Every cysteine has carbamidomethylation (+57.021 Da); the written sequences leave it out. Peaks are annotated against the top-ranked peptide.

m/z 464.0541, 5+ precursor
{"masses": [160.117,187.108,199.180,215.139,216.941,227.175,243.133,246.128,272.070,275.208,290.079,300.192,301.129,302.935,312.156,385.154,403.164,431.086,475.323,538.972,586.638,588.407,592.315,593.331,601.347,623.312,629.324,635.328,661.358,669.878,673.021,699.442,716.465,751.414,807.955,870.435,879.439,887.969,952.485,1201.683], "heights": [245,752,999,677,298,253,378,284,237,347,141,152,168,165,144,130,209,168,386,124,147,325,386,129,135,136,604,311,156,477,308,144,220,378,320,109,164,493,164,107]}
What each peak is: 187.108 b2, 199.180 internal-IL-CO, 215.139 internal-LE-CO, 227.175 internal-IL, 243.133 internal-LE, 272.070 internal-EC-H2O, 275.208 y2, 290.079 internal-EC, 300.192 b3, 301.129 internal-YH, 385.154 internal-LEC-H2O, 403.164 internal-LEC, 475.323 y4, 538.972 y13+++, 588.407 y5, 592.315 y14+++, 601.347 y10++, 635.328 y15+++, 661.358 y11-NH3++, 669.878 y11++, 673.021 y16+++, 699.442 y6-NH3, 716.465 y6, 751.414 y12++, 807.955 y13++, 887.969 y14++, 952.485 y15++, 1201.683 y10
Possible peptides: {"SVILECLYHQNDKQISIKK": "99%"}
Precursor error: +1.5 ppm
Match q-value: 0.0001
Protein match: Histone acetyltransferase KAT6A (KAT6A, Q92794)
Taxon: Homo sapiens
Observed mass: 2315.234 Da

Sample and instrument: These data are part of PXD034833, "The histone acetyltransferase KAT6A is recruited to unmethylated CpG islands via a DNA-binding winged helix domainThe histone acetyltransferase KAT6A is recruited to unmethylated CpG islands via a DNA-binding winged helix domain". Sample organism: Homo sapiens. Experimental condition: strain: HEK293; material: cells; extract: FLAG immunoprecipitation. Enzymatic digestion was performed using trypsin. Peptides were fragmented with HCD and the spectra were recorded on Q Exactive HF.